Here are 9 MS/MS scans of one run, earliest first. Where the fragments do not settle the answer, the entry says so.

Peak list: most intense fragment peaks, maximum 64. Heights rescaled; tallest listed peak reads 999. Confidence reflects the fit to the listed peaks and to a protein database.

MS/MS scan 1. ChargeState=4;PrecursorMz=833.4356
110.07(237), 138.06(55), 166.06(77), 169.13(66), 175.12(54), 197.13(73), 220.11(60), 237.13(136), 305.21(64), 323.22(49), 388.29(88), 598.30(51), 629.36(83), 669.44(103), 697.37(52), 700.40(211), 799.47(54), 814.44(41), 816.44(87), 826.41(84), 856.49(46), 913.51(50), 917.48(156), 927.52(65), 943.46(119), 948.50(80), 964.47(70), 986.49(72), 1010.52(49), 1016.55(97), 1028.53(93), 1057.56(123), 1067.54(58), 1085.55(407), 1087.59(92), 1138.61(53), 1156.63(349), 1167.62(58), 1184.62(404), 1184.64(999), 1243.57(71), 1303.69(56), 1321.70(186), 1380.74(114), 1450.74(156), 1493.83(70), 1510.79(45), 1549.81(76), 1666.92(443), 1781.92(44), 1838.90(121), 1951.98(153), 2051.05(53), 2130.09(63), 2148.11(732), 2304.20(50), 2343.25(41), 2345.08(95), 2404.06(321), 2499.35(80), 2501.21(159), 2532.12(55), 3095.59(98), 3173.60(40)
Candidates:
- VHK[+304.2071]EDDGVPVIC[+57.0215]QVEHPAVTGNLQTQR	confident
Peak assignments:
- H immonium, 110.07
- internal-VP-CO, 169.13
- y1, 175.12
- internal-VP, 197.13
- b2, 237.13
- tag ion, 305.21
- internal-PVIC[+57.0215]Q, 598.30
- b3, 669.44
- internal-PVIC[+57.0215]QV, 697.37
- internal-HK[+304.2071]ED, 814.44
- y7, 816.44
- b5, 913.51
- y8, 917.48
- b6-H2O, 1010.52
- y9, 1016.55
- b6, 1028.53
- a7, 1057.56
- b7-H2O, 1067.54
- b7, 1085.55
- y10, 1087.59
- a8, 1156.63
- b8, 1184.62
- y11, 1184.64
- y12-H2O, 1303.69
- y12, 1321.70
- b10, 1380.74
- y13, 1450.74
- b11, 1493.83
- y14, 1549.81
- b13, 1781.92

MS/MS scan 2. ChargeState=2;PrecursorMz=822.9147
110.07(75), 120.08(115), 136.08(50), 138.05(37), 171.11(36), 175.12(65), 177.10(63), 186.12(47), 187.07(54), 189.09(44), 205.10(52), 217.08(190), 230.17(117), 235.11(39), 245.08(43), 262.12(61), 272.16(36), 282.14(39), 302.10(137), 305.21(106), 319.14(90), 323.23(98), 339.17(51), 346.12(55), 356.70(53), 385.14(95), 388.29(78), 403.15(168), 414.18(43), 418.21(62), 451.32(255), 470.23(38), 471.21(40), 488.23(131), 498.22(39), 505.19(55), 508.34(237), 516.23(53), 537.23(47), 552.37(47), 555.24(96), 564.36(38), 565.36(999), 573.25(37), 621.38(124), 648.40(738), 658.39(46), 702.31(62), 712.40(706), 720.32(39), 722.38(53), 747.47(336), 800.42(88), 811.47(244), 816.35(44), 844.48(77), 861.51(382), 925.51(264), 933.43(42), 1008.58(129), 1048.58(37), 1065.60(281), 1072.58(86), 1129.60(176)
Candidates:
- TDEGLGFNVM[+15.9949]GGK[+304.2071]	confident
Peak assignments:
- F immonium, 120.08
- internal-GL, 171.11
- internal-GF-CO, 177.10
- internal-EG, 187.07
- a2, 189.09
- internal-GF, 205.10
- b2, 217.08
- internal-DE, 245.08
- internal-FN, 262.12
- internal-DEG, 302.10
- tag ion, 305.21
- internal-GFN, 319.14
- b3, 346.12
- b4-H2O, 385.14
- b4, 403.15
- internal-GFNV, 418.21
- y1, 451.32
- a5, 488.23
- b5-H2O, 498.22
- y2, 508.34
- b5, 516.23
- b6-H2O, 555.24
- y3, 565.36
- b6, 573.25
- y4-CH4SO, 648.40
- b7-H2O, 702.31
- y4, 712.40
- b7, 720.32
- y5-CH4SO, 747.47
- y5, 811.47
- b8-H2O, 816.35
- y6-CH4SO, 861.51
- y6, 925.51
- b9, 933.43
- y7-CH4SO, 1008.58
- y8-CH4SO, 1065.60
- y7, 1072.58
- y8, 1129.60

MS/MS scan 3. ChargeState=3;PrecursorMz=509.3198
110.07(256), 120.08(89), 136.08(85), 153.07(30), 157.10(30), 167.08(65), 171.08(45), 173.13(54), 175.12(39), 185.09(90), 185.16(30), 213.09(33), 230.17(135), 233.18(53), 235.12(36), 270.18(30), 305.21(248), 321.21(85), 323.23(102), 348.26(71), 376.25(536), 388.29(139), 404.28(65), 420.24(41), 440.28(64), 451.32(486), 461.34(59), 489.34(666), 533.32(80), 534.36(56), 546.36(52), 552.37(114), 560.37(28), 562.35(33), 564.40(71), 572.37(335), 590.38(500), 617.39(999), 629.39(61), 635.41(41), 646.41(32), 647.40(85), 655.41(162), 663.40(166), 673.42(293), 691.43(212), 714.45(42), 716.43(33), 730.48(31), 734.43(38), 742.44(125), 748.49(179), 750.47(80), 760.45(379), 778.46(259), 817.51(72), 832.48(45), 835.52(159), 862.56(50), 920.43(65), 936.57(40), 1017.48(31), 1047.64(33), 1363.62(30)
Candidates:
- [+304.2071]-AITTSLT[-18.0106]TK[+304.2071]	leaning
- [+304.2071]-AITTSLTT[-18.0106]K[+304.2071]	doubtful
Peak assignments under the best match:
- internal-T[-18.0106]T-CO, 157.10
- internal-T[-18.0106]T-H2O, 167.08
- internal-T[-18.0106]T, 185.09
- tag ion, 305.21
- a1, 348.26
- b1, 376.25
- y1, 451.32
- a2, 461.34
- b2, 489.34
- y2-H2O, 534.36
- y2, 552.37
- b3-H2O, 572.37
- b3, 590.38
- y3-H2O, 617.39
- y3, 635.41
- b4-H2O, 673.42
- b4, 691.43
- y4-H2O, 730.48
- y4, 748.49
- a5, 750.47
- b5-H2O, 760.45
- b5, 778.46
- y5-H2O, 817.51
- y5, 835.52
- y6, 936.57

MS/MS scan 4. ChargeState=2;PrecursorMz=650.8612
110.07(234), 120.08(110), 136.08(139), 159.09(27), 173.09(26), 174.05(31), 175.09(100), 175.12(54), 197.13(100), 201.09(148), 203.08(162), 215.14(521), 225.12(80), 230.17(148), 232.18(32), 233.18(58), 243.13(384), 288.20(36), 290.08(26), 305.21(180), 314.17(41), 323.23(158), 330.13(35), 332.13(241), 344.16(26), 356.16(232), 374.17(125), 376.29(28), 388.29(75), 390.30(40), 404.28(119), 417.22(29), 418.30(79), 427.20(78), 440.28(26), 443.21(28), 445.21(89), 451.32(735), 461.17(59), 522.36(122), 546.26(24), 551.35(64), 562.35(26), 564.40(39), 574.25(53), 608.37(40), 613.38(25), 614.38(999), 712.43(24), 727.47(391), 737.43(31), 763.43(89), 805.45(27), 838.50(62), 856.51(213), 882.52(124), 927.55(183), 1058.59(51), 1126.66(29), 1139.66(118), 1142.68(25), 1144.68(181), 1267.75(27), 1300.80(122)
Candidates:
- EIMAEIYK[+304.2071]	confident
Peak assignments:
- Y immonium, 136.08
- internal-AE-CO, 173.09
- internal-MA-CO, 175.09
- internal-AE, 201.09
- internal-MA, 203.08
- a2, 215.14
- b2-H2O, 225.12
- b2, 243.13
- tag ion, 305.21
- internal-AEI, 314.17
- internal-MAE, 332.13
- b3-H2O, 356.16
- b3, 374.17
- a4, 417.22
- b4-H2O, 427.20
- b4, 445.21
- y1, 451.32
- a5, 546.26
- b5, 574.25
- y2, 614.38
- y3, 727.47
- y4-H2O, 838.50
- y4, 856.51
- y5, 927.55
- y6, 1058.59

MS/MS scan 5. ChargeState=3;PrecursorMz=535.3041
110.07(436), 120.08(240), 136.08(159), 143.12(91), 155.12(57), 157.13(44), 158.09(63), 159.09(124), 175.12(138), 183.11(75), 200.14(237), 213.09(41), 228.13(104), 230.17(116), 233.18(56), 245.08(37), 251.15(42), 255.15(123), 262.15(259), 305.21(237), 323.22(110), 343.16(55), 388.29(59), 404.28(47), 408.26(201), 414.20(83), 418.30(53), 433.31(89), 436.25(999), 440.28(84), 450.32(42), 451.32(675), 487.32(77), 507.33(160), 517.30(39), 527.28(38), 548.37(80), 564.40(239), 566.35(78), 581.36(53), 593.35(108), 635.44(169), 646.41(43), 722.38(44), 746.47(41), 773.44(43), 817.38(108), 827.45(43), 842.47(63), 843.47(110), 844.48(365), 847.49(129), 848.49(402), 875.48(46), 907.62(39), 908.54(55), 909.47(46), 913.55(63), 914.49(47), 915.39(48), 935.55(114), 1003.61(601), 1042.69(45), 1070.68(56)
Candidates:
- NLDALENAQAIK[+304.2071]	confident
Peak assignments:
- a2, 200.14
- b2, 228.13
- tag ion, 305.21
- b3, 343.16
- b4, 414.20
- y1-H2O, 433.31
- y1, 451.32
- b5, 527.28
- y2, 564.40
- y3, 635.44
- y4-NH3, 746.47

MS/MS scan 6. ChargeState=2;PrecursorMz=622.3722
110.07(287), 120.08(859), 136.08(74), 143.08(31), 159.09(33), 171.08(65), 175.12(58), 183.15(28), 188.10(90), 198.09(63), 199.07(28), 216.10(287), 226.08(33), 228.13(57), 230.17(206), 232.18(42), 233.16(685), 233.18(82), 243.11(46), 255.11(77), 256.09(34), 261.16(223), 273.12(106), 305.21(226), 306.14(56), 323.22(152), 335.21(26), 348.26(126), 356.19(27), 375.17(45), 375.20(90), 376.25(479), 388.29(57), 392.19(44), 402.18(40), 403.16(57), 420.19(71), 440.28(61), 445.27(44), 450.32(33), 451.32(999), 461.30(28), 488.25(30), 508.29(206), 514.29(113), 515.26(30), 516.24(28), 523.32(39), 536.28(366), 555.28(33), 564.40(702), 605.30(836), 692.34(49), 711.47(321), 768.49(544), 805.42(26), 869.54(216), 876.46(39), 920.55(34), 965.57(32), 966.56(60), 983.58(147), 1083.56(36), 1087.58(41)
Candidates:
- LFNGTFLK[+304.2071]	fairly confident
Peak assignments:
- F immonium, 120.08
- a2, 233.16
- internal-NGT-H2O, 255.11
- b2, 261.16
- internal-NGT, 273.12
- tag ion, 305.21
- internal-GTF, 306.14
- b3, 375.20
- internal-FNGT, 420.19
- y1, 451.32
- b5-H2O, 515.26
- b5-NH3, 516.24
- y2, 564.40
- y3, 711.47
- y5, 869.54
- y6-H2O, 965.57
- y6-NH3, 966.56
- y6, 983.58

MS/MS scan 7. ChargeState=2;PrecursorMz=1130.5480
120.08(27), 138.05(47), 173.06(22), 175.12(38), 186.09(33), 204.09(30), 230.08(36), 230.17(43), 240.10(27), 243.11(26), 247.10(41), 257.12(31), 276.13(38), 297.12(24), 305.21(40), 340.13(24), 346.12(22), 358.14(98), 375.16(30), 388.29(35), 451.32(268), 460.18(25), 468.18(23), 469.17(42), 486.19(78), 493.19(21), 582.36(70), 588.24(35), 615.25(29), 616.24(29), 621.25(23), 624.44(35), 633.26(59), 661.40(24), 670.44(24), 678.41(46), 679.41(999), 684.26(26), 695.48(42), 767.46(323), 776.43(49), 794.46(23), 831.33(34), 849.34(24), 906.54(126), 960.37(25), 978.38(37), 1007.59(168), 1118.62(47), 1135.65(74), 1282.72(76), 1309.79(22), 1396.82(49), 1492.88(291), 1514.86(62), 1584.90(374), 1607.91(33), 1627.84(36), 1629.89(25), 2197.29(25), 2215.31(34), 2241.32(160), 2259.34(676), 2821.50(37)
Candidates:
- DGGQQFSEEFQTLNPMK[+304.2071]	confident
Peak assignments:
- F immonium, 120.08
- b2, 173.06
- internal-GQ, 186.09
- b3, 230.08
- internal-GGQ, 243.11
- internal-QQ, 257.12
- internal-QF, 276.13
- tag ion, 305.21
- b4-H2O, 340.13
- internal-SEE, 346.12
- b4, 358.14
- y1, 451.32
- b5-H2O, 468.18
- b5-NH3, 469.17
- b5, 486.19
- internal-FSEE, 493.19
- y2, 582.36
- b6-H2O, 615.25
- b6-NH3, 616.24
- b6, 633.26
- y3-H2O, 661.40
- y3, 679.41
- y4-NH3, 776.43
- b8-H2O, 831.33
- b8, 849.34
- y5, 906.54
- b9-H2O, 960.37
- b9, 978.38
- y6, 1007.59
- y7-NH3, 1118.62
- y7, 1135.65
- y8, 1282.72
- y11, 1627.84

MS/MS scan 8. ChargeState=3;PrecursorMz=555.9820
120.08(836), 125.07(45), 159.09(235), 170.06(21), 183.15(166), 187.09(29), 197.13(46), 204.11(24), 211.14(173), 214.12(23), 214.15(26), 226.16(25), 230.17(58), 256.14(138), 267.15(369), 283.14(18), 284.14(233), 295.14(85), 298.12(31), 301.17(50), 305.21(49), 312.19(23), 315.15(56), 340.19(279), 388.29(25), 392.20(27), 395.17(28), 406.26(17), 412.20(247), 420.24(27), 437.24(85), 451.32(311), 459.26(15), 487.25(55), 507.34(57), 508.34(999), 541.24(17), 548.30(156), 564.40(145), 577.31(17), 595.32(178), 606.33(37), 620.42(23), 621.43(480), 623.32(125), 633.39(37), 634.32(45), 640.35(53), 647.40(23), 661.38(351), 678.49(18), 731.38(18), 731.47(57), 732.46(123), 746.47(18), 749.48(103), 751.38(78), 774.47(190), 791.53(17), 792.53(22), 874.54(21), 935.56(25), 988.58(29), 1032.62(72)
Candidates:
- FFPLEPWQIGK[+304.2071]	confident
Peak assignments:
- F immonium, 120.08
- W immonium, 159.09
- internal-PL-CO, 183.15
- internal-PL, 211.14
- y1^2+, 226.16
- internal-PW-CO, 256.14
- a2, 267.15
- internal-PW, 284.14
- b2, 295.14
- tag ion, 305.21
- internal-WQ, 315.15
- internal-PLE, 340.19
- b3, 392.20
- internal-PWQ, 412.20
- internal-PLEP, 437.24
- y1, 451.32
- internal-FPLE, 487.25
- y2, 508.34
- internal-EPWQ, 541.24
- a5, 606.33
- y3, 621.43
- internal-PLEPW, 623.32
- b5, 634.32
- b6, 731.38
- y4-H2O, 731.47
- y4-NH3, 732.46
- y4, 749.48
- internal-PLEPWQ, 751.38
- y5, 935.56
- y6, 1032.62

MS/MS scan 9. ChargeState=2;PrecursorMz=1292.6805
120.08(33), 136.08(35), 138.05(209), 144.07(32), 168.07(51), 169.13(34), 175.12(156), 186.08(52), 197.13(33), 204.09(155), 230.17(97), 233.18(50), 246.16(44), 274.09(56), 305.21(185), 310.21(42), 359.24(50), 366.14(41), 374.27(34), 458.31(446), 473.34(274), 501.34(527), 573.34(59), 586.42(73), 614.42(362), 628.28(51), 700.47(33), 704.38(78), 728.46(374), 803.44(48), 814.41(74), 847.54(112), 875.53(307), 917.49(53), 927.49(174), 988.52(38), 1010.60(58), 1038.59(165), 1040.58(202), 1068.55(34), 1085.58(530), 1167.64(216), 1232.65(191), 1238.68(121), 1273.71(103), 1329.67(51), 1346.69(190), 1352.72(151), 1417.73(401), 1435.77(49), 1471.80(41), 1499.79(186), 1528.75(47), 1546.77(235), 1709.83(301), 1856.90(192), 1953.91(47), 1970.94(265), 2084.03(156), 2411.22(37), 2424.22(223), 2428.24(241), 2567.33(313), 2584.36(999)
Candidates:
- [+304.2071]-PVLNFYEANFPANVMDVIAR	confident
Peak assignments:
- F immonium, 120.08
- Y immonium, 136.08
- y1, 175.12
- y2, 246.16
- tag ion, 305.21
- y3, 359.24
- a1, 374.27
- y4, 458.31
- a2, 473.34
- b2, 501.34
- y5, 573.34
- a3, 586.42
- b3, 614.42
- internal-PANVMD, 628.28
- a4, 700.47
- y6, 704.38
- b4, 728.46
- y7, 803.44
- a5, 847.54
- b5, 875.53
- y8, 917.49
- y9, 988.52
- a6, 1010.60
- b6, 1038.59
- y10-NH3, 1068.55
- y10, 1085.58
- b7, 1167.64
- y11, 1232.65
- b8, 1238.68
- y12-NH3, 1329.67
- y12, 1346.69
- b9, 1352.72
- y13, 1417.73
- a10, 1471.80
- b10, 1499.79
- y14-H2O, 1528.75
- y14, 1546.77
- y15, 1709.83
- y16, 1856.90
- y17-NH3, 1953.91
- y17, 1970.94
- y18, 2084.03
- precursor, 2584.36

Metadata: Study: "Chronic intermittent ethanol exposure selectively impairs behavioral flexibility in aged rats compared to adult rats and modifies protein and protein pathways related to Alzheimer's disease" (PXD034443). The biological source of the sample is Rattus norvegicus. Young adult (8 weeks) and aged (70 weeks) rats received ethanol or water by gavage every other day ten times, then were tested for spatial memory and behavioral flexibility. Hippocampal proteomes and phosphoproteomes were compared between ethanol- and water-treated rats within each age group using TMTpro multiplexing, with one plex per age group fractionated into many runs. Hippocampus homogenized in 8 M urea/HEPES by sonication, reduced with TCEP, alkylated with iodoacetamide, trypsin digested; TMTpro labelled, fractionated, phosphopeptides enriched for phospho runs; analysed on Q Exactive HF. Sample conditions: material: hippocampus; time: young adult (8 weeks old at start); tmt mix: ethanol gavage and water gavage rats; fraction: 15. Proteins were proteolysed with trypsin. Source instrument: Q Exactive HF.